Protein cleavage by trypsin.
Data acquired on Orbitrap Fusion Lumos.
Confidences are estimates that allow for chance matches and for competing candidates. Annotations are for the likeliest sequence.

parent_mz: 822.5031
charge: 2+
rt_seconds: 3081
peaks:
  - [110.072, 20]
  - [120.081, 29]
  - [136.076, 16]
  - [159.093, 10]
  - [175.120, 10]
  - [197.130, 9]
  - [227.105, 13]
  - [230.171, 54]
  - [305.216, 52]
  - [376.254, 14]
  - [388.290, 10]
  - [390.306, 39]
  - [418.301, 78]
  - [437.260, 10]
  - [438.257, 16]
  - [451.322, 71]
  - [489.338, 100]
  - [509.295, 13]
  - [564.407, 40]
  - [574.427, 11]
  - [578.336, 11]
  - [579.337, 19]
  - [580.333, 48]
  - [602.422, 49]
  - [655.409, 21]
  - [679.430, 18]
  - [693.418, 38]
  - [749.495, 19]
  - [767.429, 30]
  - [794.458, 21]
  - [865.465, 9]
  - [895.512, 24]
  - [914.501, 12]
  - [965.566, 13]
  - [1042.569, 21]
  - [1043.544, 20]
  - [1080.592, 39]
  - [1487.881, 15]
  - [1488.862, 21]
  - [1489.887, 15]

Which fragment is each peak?
m/z 489.338: b2
m/z 418.301: b1
m/z 451.322: y1
m/z 305.216: intact tag
m/z 602.422: b3
m/z 564.407: y2
m/z 1080.592: b7
m/z 390.306: a1
m/z 120.081: F immonium
m/z 895.512: y5
m/z 1042.569: y6
m/z 794.458: y4
m/z 749.495: b4
m/z 679.430: y3
m/z 965.566: b6
m/z 574.427: a3
m/z 578.336: y7^2

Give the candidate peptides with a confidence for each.
[TMTpro]-LAIFTDDIK[TMTpro]
Probability correct: 0.99
Probably mixed in: [TMTpro]-ALYDFEPENEGELGFK[TMTpro], charge 3, m/z 822.76; its peaks: y3 655.409, b4 767.429, b5 914.501, b6 1043.544